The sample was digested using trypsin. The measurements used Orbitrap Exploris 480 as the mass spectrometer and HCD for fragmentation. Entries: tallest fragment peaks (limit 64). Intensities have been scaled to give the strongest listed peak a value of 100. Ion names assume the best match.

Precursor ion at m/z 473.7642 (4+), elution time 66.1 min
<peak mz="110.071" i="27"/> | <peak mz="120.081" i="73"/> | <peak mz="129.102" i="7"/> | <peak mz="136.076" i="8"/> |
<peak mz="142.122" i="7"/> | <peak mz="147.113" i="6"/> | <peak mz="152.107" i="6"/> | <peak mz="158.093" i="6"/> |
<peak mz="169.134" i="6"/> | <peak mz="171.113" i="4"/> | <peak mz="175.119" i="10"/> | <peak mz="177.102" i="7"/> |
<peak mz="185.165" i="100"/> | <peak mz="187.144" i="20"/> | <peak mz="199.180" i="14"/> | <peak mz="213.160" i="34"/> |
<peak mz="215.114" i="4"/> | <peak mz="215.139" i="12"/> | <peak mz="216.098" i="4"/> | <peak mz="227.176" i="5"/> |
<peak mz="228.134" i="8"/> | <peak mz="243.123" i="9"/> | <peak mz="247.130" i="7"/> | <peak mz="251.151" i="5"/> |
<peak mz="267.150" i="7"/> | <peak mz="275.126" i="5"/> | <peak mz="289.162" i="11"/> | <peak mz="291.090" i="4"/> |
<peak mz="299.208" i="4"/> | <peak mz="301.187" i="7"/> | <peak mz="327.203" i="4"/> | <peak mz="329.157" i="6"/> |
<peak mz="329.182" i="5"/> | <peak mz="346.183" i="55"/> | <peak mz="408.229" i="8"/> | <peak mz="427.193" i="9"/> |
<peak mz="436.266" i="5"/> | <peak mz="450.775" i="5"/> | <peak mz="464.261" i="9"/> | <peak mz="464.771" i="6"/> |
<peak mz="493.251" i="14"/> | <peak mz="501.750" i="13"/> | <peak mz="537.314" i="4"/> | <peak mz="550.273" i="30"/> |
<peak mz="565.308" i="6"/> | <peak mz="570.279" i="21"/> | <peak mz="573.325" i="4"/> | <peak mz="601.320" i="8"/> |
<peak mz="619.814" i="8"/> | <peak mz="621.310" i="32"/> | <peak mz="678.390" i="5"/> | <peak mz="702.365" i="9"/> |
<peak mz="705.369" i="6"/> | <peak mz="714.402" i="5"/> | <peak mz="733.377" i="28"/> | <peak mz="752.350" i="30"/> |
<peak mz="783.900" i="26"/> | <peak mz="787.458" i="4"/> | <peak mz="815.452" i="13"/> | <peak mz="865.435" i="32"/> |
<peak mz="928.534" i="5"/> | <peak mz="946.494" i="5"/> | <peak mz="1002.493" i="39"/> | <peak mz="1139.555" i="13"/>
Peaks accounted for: 175.119: y1 +R; 289.162: y3 +GG; 346.183: y4 +G; 493.251: y5 +F; 247.130: y5++; 550.273: y6 +G; 621.310: y7 +A; 752.350: y8 +M; 865.435: y9 +L; 1002.493: y10 +H; 501.750: y10++; 1139.555: y11 +H; 570.279: y11++; 619.814: y12++ +V; 733.377: y15++ +GGI; 783.900: y16++ +T; 213.160: b2 +VI; 158.093: y1-NH3; 215.114: y2-NH3; 329.157: y4-NH3; 185.165: a2; 171.113: int. GI; 187.144: int. LT-CO; 199.180: int. IL-CO; 215.139: int. LT; 216.098: int. TGG; 227.176: int. IL; 228.134: int. GGI; 251.151: int. HL; 275.126: int. HH; 327.203: int. GGIV; 329.182: int. LTGG; 110.071: immonium H; 120.081: immonium F
Candidates, best first:
  VILTGGIVHHLMAGFGGGR, 0.99
Mods: none
Precursor mass error: +1.4 ppm
Backbone bonds with an ion: 14 of 18
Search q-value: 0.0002
Precursor neutral mass: 1891.028 Da
Order not fixed by the main ion series: V1-I2, G5-I7